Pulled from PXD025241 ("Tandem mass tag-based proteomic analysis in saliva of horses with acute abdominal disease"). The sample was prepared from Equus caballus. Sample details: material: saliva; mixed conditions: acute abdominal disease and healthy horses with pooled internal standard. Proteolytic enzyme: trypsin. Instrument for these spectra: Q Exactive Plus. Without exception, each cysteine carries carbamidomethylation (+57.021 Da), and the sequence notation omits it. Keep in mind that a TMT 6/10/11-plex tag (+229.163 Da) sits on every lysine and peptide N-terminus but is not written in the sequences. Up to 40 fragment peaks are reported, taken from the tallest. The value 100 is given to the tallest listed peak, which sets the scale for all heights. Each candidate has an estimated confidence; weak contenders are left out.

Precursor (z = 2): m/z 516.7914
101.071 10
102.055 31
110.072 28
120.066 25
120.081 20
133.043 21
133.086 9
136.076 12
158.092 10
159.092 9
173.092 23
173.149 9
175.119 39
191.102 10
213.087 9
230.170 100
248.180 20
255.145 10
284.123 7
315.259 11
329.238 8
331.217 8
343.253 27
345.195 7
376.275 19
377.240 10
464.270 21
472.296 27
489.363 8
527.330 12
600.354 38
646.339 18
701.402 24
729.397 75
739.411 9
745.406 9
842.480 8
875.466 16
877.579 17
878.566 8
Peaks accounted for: 120.066: y1; 191.102: y2; 343.253: b1; 472.296: b2; 600.354: b3; 729.397: b4; 842.480: b5; 102.055: y1-H2O; 173.092: y2-H2O; 315.259: a1; 701.402: a4; 101.071: imm. Q; 230.170: tag ion
Candidates: {"LEQEIAT": 0.99}
Formula: C42[13C]4H78N9[15N]O16; Theoretical neutral mass: 1031.5702 Da; Bonds covered: 6 of 6; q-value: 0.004; Measured neutral mass: 1031.568 Da; Peptide ends: one end was not made by the enzyme; Residues the ladder does not order: none